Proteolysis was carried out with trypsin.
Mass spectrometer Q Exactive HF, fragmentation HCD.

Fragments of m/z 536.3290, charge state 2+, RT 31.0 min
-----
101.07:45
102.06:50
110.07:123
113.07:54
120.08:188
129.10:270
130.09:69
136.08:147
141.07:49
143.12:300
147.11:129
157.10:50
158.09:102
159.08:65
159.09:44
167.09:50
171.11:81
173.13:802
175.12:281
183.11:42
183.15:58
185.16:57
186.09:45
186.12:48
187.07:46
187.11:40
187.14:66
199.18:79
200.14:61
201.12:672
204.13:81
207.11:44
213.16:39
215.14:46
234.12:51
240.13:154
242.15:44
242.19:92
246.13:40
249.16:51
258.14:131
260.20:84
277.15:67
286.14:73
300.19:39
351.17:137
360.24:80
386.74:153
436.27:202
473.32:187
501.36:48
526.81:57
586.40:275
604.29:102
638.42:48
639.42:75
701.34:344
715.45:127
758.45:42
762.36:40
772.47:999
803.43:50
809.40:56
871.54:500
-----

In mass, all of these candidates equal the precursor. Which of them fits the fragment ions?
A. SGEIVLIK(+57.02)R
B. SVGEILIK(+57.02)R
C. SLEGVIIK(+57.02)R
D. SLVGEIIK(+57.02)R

Choice D (SLVGEIIK(+57.02)R). Counting the matched b and y ions gives 4 for A, 5 for B, 7 for C and 11 for D.

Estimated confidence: 0.90
What each peak is: 102.06 imm(E), 129.10 VG-CO internal, 157.10 VG internal, 158.09 y1-NH3, 159.08 GE-CO internal, 173.13 a2, 175.12 y1, 183.11 b2-H2O, 185.16 LV-CO internal, 187.07 GE internal, 201.12 b2, 213.16 LV internal, 286.14 VGE internal, 300.19 b3, 360.24 y2, 386.74 y6²⁺, 436.27 y7²⁺, 473.32 y3, 586.40 y4, 715.45 y5, 772.47 y6, 871.54 y7